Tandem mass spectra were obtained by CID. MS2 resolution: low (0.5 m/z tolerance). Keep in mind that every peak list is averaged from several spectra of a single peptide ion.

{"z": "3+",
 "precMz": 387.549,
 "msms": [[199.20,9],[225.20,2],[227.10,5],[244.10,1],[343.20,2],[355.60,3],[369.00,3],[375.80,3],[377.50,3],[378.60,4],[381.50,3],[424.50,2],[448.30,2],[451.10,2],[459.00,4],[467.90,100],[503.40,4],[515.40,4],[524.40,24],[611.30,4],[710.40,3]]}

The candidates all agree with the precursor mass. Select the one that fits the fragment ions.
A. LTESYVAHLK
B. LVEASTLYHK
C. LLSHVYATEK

C (LLSHVYATEK). Count of matched b and y ions: 4 for A, 1 for B and 10 for C.

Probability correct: 99%
Marked peaks:
mz,ion
199.20,a2
227.10,b2
355.60,y6++
448.30,y4
451.10,b4
467.90,y8++
515.40,y9-H2O++
524.40,y9++
611.30,y5
710.40,y6